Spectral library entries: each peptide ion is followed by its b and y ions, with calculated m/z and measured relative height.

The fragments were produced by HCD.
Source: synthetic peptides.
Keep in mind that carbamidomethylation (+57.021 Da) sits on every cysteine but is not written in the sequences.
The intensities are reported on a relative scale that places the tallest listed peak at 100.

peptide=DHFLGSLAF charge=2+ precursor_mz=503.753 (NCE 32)
166.086 100 y1
237.123 23 y2
253.093 31 b2
400.162 41 b3
513.246 16 b4
570.267 19 b5
657.299 38 b6
770.383 16 b7
841.420 13 b8

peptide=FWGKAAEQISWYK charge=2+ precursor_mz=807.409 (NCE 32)
147.113 23 y1
310.176 56 y2
334.155 53 b2
391.176 11 b3
496.255 25 y3
519.271 9 b4
559.785 2 b10^2+
583.287 53 y4
590.309 23 b5
612.325 18 y10^2+
640.835 54 y11^2+
661.346 12 b6
696.372 16 y5
733.875 39 y12^2+
790.388 19 b7
824.430 21 y6
918.447 12 b8
953.473 32 y7
1024.510 56 y8
1031.531 11 b9
1095.547 100 y9
1118.563 11 b10
1223.642 14 y10
1280.663 82 y11
1304.642 5 b11
1467.706 2 b12

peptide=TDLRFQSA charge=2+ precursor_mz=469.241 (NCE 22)
177.087 86 y2
217.082 61 b2
305.146 6 y3
330.166 6 b3
381.201 23 b6^2+
424.717 53 b7^2+
452.214 11 y4
486.267 15 b4
608.315 23 y5
633.336 15 b5
721.399 89 y6
761.394 100 b6
836.426 18 y7
848.426 15 b7

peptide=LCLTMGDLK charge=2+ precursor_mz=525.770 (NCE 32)
147.113 10 y1
260.197 36 y2
274.122 63 b2
375.224 5 y3
387.206 5 b3
432.245 19 y4
469.228 6 y8^2+
563.286 26 y5
664.333 67 y6
777.417 100 y7
791.343 1 b7
937.448 38 y8

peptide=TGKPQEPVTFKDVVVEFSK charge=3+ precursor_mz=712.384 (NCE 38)
147.113 60 y1
159.076 14 b2
234.145 100 y2
287.171 17 b3
369.693 16 b7^2+
381.213 83 y3
384.224 7 b4
510.256 57 y4
512.283 9 b5
525.795 7 y9^2+
609.324 67 y5
641.325 55 b6
649.853 5 y11^2+
664.846 10 b12^2+
699.387 3 y12^2+
708.393 47 y6
714.380 9 b13^2+
738.378 7 b7
747.914 19 y13^2+
807.461 29 y7
812.435 9 y14^2+
837.446 14 b8
876.464 3 y15^2+
922.488 59 y8
924.991 12 y16^2+
938.494 12 b9
1050.583 28 y9
1085.563 7 b10
1197.651 17 y10
1298.699 22 y11
1397.767 5 y12
1494.820 24 y13
1623.863 5 y14

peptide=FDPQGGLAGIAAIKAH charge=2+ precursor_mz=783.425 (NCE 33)
156.077 67 y1
227.114 41 y2
263.103 9 b2
355.209 46 y3
360.155 2 b3
468.293 15 y4
488.214 4 b4
539.330 14 y5
539.822 2 y12^2+
545.235 6 b5
602.257 6 b6
603.851 6 y13^2+
610.367 26 y6
652.378 100 y14^2+
709.891 3 y15^2+
715.341 7 b7
723.451 4 y7
780.473 29 y8
786.378 5 b8
843.400 2 b9
851.510 25 y9
956.484 1 b10
964.594 6 y10
1021.615 10 y11
1078.637 37 y12
1098.558 1 b12
1206.695 4 y13
1303.748 5 y14
1410.774 2 b15

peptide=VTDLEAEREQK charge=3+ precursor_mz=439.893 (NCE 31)
138.089 4 y2^2+
147.113 29 y1
201.123 67 b2
275.171 8 y2
316.150 2 b3
380.701 8 y6^2+
445.222 19 y7^2+
501.764 54 y8^2+
559.278 69 y9^2+
560.315 13 y4
609.802 100 y10^2+
689.358 13 y5
760.395 47 y6
889.437 41 y7
1002.521 9 y8
1117.548 2 y9

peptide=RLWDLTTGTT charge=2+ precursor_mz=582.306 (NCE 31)
120.066 47 y1
221.113 36 y2
393.219 16 b6^2+
456.272 14 b3
571.299 100 b4
684.383 83 b5
785.430 78 b6
943.500 82 b8
1044.547 25 b9